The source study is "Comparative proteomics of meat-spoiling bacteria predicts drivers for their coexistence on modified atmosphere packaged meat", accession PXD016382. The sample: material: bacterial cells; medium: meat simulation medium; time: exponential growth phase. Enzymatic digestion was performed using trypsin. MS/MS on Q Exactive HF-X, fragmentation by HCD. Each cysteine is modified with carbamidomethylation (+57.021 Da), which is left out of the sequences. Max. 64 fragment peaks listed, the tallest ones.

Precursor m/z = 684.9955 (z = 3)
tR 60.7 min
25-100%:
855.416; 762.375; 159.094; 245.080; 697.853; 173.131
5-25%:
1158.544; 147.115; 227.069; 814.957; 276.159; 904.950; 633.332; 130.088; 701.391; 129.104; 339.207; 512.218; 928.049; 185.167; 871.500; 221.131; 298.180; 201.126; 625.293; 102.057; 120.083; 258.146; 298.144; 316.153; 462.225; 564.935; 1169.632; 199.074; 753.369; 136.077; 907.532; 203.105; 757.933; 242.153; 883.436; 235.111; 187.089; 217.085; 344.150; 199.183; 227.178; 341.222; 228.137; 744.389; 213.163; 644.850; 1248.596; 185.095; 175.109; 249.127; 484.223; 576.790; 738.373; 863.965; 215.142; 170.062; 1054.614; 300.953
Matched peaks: 147.12 (y1 +K); 276.16 (y2 +E); 203.11 (y3++ +E); 462.23 (y4 +G); 625.29 (y5 +Y); 738.37 (y6 +L); 576.79 (y9++ +REE); 633.33 (y10++ +L); 697.85 (y11++ +E); 762.38 (y12++ +E); 855.42 (y13++ +W); 904.95 (y14++ +V); 245.08 (b2 +ED); 344.15 (b3 +V); 129.10 (y1-H2O); 130.09 (y1-NH3); 258.15 (y2-H2O); 753.37 (y12-H2O++); 227.07 (b2-H2O); 512.22 (b4-H2O); 102.06 (a1); 217.09 (a2); 316.15 (a3); 136.08 (imm. Y); 159.09 (imm. W)
Rank 1: EDVWEELREELYGEEK
Confidence: 0.99
Molecular formula: C90H133N21O34; Theoretical neutral mass: 2051.9324 Da; Mass error: +15.7 ppm; Explained intensity: 57%; Bond coverage: 12 of 15; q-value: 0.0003; Protein match: ATP-dependent helicase/nuclease subunit A (addA, A0AAW8RAB4); Position in protein: 147-162; Protein's organism: Carnobacterium divergens; Neutral mass: 2051.965 Da